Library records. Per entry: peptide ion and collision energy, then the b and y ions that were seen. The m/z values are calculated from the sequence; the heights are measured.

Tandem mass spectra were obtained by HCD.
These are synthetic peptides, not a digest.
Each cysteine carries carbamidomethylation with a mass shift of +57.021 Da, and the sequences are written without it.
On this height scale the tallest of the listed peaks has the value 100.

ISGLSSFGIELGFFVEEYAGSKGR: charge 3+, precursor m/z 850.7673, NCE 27
(175.119, 7) y(1)
(201.123, 23) b(2)
(232.140, 3) y(2)
(258.145, 36) b(3)
(360.235, 4) y(3)
(371.229, 11) b(4)
(458.261, 4) b(5)
(504.289, 10) y(5)
(575.326, 8) y(6)
(621.809, 4) y(11)++
(692.361, 6) b(7)
(723.854, 13) y(13)++
(738.389, 8) y(7)
(749.383, 6) b(8)
(780.396, 19) y(14)++
(844.918, 29) y(15)++
(901.460, 14) y(16)++
(929.970, 78) y(17)++
(996.474, 17) y(9)
(1003.505, 35) y(18)++
(1047.021, 49) y(19)++
(1090.537, 100) y(20)++
(1095.543, 12) y(10)
(1175.589, 30) y(22)++
(1219.105, 28) y(23)++
(1242.611, 10) y(11)
(1389.680, 5) y(12)
(1446.701, 13) y(13)

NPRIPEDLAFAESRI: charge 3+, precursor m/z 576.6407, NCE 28
(132.102, 3) y(1)
(288.161, 2) y(5)++
(288.203, 2) y(2)
(289.674, 1) b(5)++
(354.195, 2) b(6)++
(361.695, 28) y(6)++
(368.204, 2) b(3)
(375.235, 22) y(3)
(397.214, 3) y(7)++
(411.709, 39) b(7)++
(453.756, 1) y(8)++
(468.251, 45) b(8)++
(481.288, 9) b(4)
(503.769, 43) b(9)++
(504.278, 69) y(4)
(575.315, 92) y(5)
(577.304, 13) b(10)++
(612.822, 3) b(11)++
(624.317, 2) y(11)++
(677.344, 1) b(12)++
(707.383, 6) b(6)
(722.383, 100) y(6)
(758.910, 1) y(13)++
(793.420, 37) y(7)
(798.910, 5) b(14)++
(807.436, 2) y(14)++
(822.410, 57) b(7)
(906.504, 2) y(8)
(935.495, 23) b(8)
(1006.532, 49) b(9)
(1021.531, 2) y(9)
(1153.600, 2) b(10)

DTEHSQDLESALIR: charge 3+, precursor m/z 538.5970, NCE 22
(175.119, 5) y(1)
(201.147, 1) y(3)++
(217.082, 3) b(2)
(236.666, 1) y(4)++
(280.182, 10) y(5)++
(288.203, 13) y(2)
(344.703, 2) y(6)++
(349.641, 1) b(6)++
(401.287, 28) y(3)
(407.154, 20) b(7)++
(463.696, 27) b(8)++
(472.324, 25) y(4)
(483.183, 2) b(4)
(528.217, 26) b(9)++
(559.356, 100) y(5)
(570.215, 1) b(5)
(571.733, 9) b(10)++
(607.252, 2) b(11)++
(634.833, 1) y(11)++
(663.794, 1) b(12)++
(688.399, 61) y(6)
(698.274, 7) b(6)
(801.483, 4) y(7)
(813.301, 55) b(7)
(916.510, 3) y(8)
(926.385, 26) b(8)
(1055.428, 10) b(9)
(1142.460, 1) b(10)
(1213.497, 1) b(11)

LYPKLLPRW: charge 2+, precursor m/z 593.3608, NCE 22
(205.097, 7) y(1)
(277.155, 6) b(2)
(361.198, 4) y(2)
(374.207, 1) b(3)
(406.761, 1) y(6)++
(455.287, 100) y(7)++
(458.251, 3) y(3)
(491.316, 1) b(8)++
(502.302, 1) b(4)
(536.819, 6) y(8)++
(571.335, 4) y(4)
(615.386, 2) b(5)
(684.419, 6) y(5)
(728.471, 1) b(6)
(812.514, 1) y(6)
(909.567, 12) y(7)

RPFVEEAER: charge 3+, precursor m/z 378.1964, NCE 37
(175.119, 63) y(1)
(188.103, 1) y(3)++
(254.161, 52) b(2)
(304.162, 21) y(2)
(375.199, 47) y(3)
(401.230, 100) b(3)
(500.298, 24) b(4)
(504.241, 36) y(4)
(629.341, 9) b(5)
(633.284, 24) y(5)
(732.352, 1) y(6)
(758.383, 1) b(6)

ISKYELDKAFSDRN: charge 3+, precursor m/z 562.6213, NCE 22
(133.061, 14) y(1)
(201.123, 38) b(2)
(289.162, 12) y(2)
(319.648, 5) y(5)++
(329.218, 13) b(3)
(355.167, 11) y(6)++
(404.189, 5) y(3)
(419.214, 31) y(7)++
(425.221, 4) b(7)++
(476.728, 9) y(8)++
(489.269, 31) b(8)++
(491.221, 46) y(4)
(524.787, 56) b(9)++
(533.270, 24) y(9)++
(597.791, 28) y(10)++
(598.322, 33) b(10)++
(621.324, 9) b(5)
(638.289, 58) y(5)
(641.838, 19) b(11)++
(679.323, 100) y(11)++
(699.351, 8) b(12)++
(709.326, 39) y(6)
(743.370, 67) y(12)++
(777.402, 4) b(13)++
(786.886, 96) y(13)++
(837.421, 2) y(7)
(849.435, 17) b(7)
(977.530, 7) b(8)

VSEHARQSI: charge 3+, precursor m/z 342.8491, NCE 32
(110.071, 66) Imm-H
(132.102, 10) y(1)
(187.108, 1) b(2)
(219.134, 7) y(2)
(347.193, 6) y(3)
(356.198, 87) y(6)++
(420.720, 2) y(7)++
(464.236, 14) y(8)++
(503.294, 22) y(4)
(574.331, 100) y(5)
(711.390, 59) y(6)
(840.432, 2) y(7)

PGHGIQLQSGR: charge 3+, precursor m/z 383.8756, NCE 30
(146.574, 2) b(3)++
(155.081, 3) b(2)
(160.090, 2) y(3)++
(175.085, 4) b(4)++
(175.119, 17) y(1)
(224.119, 3) y(4)++
(231.627, 6) b(5)++
(232.140, 14) y(2)
(280.661, 2) y(5)++
(292.140, 13) b(3)
(295.656, 43) b(6)++
(319.172, 100) y(3)
(349.162, 51) b(4)
(352.198, 6) b(7)++
(447.231, 97) y(4)
(462.246, 48) b(5)
(560.315, 60) y(5)
(590.305, 42) b(6)
(688.374, 11) y(6)
(703.389, 9) b(7)
(858.479, 1) y(8)

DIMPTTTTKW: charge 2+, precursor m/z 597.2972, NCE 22
(205.097, 7) y(1)
(229.118, 59) b(2)
(333.192, 3) y(2)
(360.159, 20) b(3)
(369.195, 1) y(6)++
(417.721, 41) y(7)++
(434.240, 1) y(3)
(457.212, 1) b(4)
(483.242, 58) y(8)++
(495.252, 1) b(9)++
(535.287, 2) y(4)
(539.784, 1) y(9)++
(558.259, 1) b(5)
(636.335, 3) y(5)
(659.307, 1) b(6)
(737.383, 3) y(6)
(834.436, 100) y(7)
(861.402, 2) b(8)
(965.476, 25) y(8)
(989.497, 3) b(9)

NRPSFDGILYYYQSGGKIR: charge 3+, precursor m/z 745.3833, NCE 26
(175.119, 17) y(1)
(271.151, 11) b(2)
(288.203, 8) y(2)
(309.190, 9) y(6)++
(373.219, 12) y(7)++
(387.680, 5) b(7)++
(444.222, 29) b(8)++
(454.751, 25) y(8)++
(473.319, 7) y(4)
(500.764, 52) b(9)++
(530.341, 36) y(5)
(536.283, 47) y(9)++
(582.296, 37) b(10)++
(602.305, 2) b(5)
(617.373, 73) y(6)
(617.814, 41) y(10)++
(663.828, 15) b(11)++
(674.356, 28) y(11)++
(717.331, 17) b(6)
(759.409, 12) y(13)++
(774.353, 47) b(7)
(809.388, 3) b(13)++
(852.904, 4) b(14)++
(881.415, 3) b(15)++
(887.437, 97) b(8)
(908.495, 100) y(8)
(973.973, 2) b(17)++
(982.499, 12) y(17)++
(1000.521, 99) b(9)
(1030.515, 9) b(18)++
(1071.558, 74) y(9)
(1163.584, 56) b(10)
(1234.621, 50) y(10)
(1326.648, 28) b(11)
(1347.706, 11) y(11)
(1489.711, 10) b(12)
(1617.770, 3) b(13)

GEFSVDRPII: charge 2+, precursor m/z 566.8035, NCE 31
(132.102, 7) y(1)
(187.071, 30) b(2)
(245.186, 1) y(2)
(334.140, 9) b(3)
(342.239, 5) y(3)
(421.172, 4) b(4)
(444.714, 3) b(8)++
(473.771, 3) y(8)++
(498.340, 16) y(4)
(613.367, 57) y(5)
(712.435, 54) y(6)
(791.368, 10) b(7)
(799.467, 100) y(7)
(946.536, 43) y(8)
(1001.505, 6) b(9)

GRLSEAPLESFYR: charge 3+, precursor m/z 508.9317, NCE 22
(175.119, 5) y(1)
(243.129, 2) y(3)++
(286.645, 3) y(4)++
(307.666, 9) b(6)++
(338.182, 9) y(2)
(351.166, 2) y(5)++
(356.193, 84) b(7)++
(412.735, 17) b(8)++
(414.246, 1) b(4)
(456.235, 82) y(7)++
(477.256, 18) b(9)++
(485.251, 13) y(3)
(491.753, 4) y(8)++
(520.772, 5) b(10)++
(543.289, 13) b(5)
(572.283, 52) y(4)
(614.326, 100) b(6)
(701.325, 66) y(5)
(711.378, 1) b(7)
(814.409, 20) y(6)
(824.462, 19) b(8)
(911.462, 13) y(7)
(953.505, 3) b(9)
(1040.537, 1) b(10)

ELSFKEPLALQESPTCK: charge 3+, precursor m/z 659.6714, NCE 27
(147.113, 5) y(1)
(243.134, 17) b(2)
(253.126, 7) y(4)++
(296.642, 3) y(5)++
(307.143, 16) y(2)
(330.166, 3) b(3)
(361.163, 1) y(6)++
(408.191, 8) y(3)
(416.216, 4) b(7)++
(425.192, 15) y(7)++
(472.758, 1) b(8)++
(477.234, 1) b(4)
(481.734, 15) y(8)++
(505.244, 58) y(4)
(508.277, 14) b(9)++
(517.253, 1) y(9)++
(564.819, 4) b(10)++
(592.276, 73) y(5)
(605.329, 3) b(5)
(622.321, 3) y(11)++
(628.848, 3) b(11)++
(686.842, 1) y(12)++
(693.369, 3) b(12)++
(721.319, 100) y(6)
(734.372, 11) b(6)
(750.890, 5) y(13)++
(824.424, 5) y(14)++
(831.425, 3) b(7)
(849.377, 72) y(7)
(867.940, 30) y(15)++
(924.482, 1) y(16)++
(944.509, 14) b(8)
(962.461, 26) y(8)
(1015.546, 54) b(9)
(1033.498, 14) y(9)
(1128.630, 17) b(10)
(1146.582, 1) y(10)
(1243.635, 9) y(11)
(1256.688, 2) b(11)
(1372.678, 3) y(12)

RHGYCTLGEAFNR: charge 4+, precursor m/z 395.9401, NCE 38
(147.587, 3) b(2)++
(175.119, 100) y(1)
(218.619, 3) y(3)++
(257.630, 22) b(4)++
(289.162, 61) y(2)
(294.167, 9) b(2)
(337.645, 20) b(5)++
(351.189, 37) b(3)
(388.169, 5) b(6)++
(436.230, 75) y(3)
(473.222, 3) b(8)++
(507.267, 64) y(4)
(514.252, 57) b(4)
(636.310, 12) y(5)
(674.283, 16) b(5)
(693.331, 21) y(6)
(775.330, 23) b(6)
(945.436, 3) b(8)